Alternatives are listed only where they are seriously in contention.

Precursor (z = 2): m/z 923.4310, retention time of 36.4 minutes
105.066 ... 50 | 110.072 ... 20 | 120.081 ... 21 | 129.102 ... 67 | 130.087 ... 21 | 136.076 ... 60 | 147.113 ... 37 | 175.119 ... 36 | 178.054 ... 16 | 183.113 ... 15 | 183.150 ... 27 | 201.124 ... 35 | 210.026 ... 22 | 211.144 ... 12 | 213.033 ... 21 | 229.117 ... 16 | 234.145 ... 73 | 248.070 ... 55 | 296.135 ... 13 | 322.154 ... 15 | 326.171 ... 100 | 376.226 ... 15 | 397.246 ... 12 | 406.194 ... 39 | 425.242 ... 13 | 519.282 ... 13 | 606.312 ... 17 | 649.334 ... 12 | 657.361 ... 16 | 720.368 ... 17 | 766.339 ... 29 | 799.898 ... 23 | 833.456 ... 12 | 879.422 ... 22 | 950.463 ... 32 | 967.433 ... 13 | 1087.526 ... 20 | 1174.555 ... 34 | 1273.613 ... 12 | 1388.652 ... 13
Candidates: {"SC[+57.0215]PLDVSHAIC[+57.0215]SIGDSK": "99%"}
Modified residues: carbamidomethylation on C2 and carbamidomethylation on C11 | Formula: C75H124N22O28S2 | Mass error: +4.2 ppm | Explained intensity: 71% | Source protein: Calicin (CCIN, Q13939) | Protein positions: 510-526 | Protein's organism: Homo sapiens | Observed mass: 1844.847 Da
Interpreted peaks: 147.113 = y1, 234.145 = y2, 406.194 = y4, 519.282 = y5, 606.312 = y6, 766.339 = y7, 879.422 = y8, 950.463 = y9, 1087.526 = y10, 1174.555 = y11, 1273.613 = y12, 1388.652 = y13, 799.898 = y15 2+, 248.070 = b2, 967.433 = b9, 129.102 = y1-H2O, 130.087 = y1-NH3, 183.113 = int SI-H2O, 183.150 = int PL-CO, 201.124 = int SI, 211.144 = int PL, 229.117 = int LD, 296.135 = int SHA, 326.171 = int PLD, 425.242 = int PLDV, 649.334 = int PLDVSH, 110.072 = immonium H

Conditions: Organism(s): Homo sapiens. Sample details: material: ejaculated spermatozoa. The fragmentation method was HCD.